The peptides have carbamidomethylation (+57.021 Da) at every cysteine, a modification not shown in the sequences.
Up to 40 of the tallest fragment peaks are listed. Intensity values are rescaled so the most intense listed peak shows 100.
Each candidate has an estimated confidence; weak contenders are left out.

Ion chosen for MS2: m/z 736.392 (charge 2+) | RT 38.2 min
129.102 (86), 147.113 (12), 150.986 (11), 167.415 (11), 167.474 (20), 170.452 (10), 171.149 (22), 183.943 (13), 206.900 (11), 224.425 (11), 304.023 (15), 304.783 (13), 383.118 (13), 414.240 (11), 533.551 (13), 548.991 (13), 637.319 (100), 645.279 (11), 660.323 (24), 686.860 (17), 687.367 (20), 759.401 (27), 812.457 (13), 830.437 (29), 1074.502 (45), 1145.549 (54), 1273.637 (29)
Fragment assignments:
129.102: y1-H2O
147.113: y1
171.149: a2
637.319: y12^2
660.323: y6
686.860: y13^2
687.367: y13^2+i
759.401: y7
812.457: b8
830.437: y8
1074.502: y10
1145.549: y11
1273.637: y12
Candidates, best first:
* VVKADEAVANEQAK - confident, 99%
Modified residues: none; Cleavages seen: 8 of 13; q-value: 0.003; Neutral mass: 1470.769 Da

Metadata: Digestion enzyme: trypsin. For these measurements the instrument was Q Exactive HF and fragmentation was done by HCD.